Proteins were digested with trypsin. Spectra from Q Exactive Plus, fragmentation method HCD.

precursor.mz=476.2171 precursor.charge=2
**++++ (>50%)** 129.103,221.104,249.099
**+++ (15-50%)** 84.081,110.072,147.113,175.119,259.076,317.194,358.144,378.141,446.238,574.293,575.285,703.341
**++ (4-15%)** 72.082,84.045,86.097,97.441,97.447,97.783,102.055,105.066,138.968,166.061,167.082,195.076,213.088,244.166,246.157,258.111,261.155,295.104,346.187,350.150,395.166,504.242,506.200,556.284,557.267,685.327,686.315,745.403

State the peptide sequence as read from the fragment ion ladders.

Neutral precursor mass: 950.420 Da, from m/z 476.2171 at charge 2+.

y-ion ladder, read starting at the C-terminus, from H2O plus a proton (19.018):
y1 175.119: +156.101 = R
y2 246.157: +71.038 = A
y3 317.194: +71.037 = A
y4 446.238: +129.044 = E
y5 574.293: +128.055 = Q
y6 703.341: +129.048 = E
Step from the last y ion to MH+: 248.09 = a gap consistent with M(+15.99) + T

b ions read from the N-terminal end; the starting point is a proton (1.007):
b2 249.099: +248.092 = a gap consistent with M(+15.99) + T
b3 378.141: +129.042 = E
b4 506.200: +128.059 = Q

Reading, N- to C-terminus: <248.092>EQEAAR (unresolved stretches are given as masses).

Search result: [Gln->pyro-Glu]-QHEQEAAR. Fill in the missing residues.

248.092: [Gln->pyro-Glu]-QH, 248.091 by calculation
The whole peptide comes to 950.421 Da, against 950.420 measured.

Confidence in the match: almost certain
Peak identities: {"b(2)": 249.099, "a(2)": 221.104, "Imm-H": 110.072, "y(6)": 703.341, "y(5)": 574.293, "y(1)": 175.119, "y(4)": 446.238, "b(3)": 378.141, "y(3)": 317.194, "b(4)": 506.200, "y(6)-NH3": 686.315, "y(6)-H2O": 685.327, "a(1)": 84.045, "y(5)-NH3": 557.267, "Imm-E": 102.055, "y(5)-H2O": 556.284, "int(HEQ)": 395.166, "a(3)": 350.150, "y(2)": 246.157, "int(EQ)": 258.111}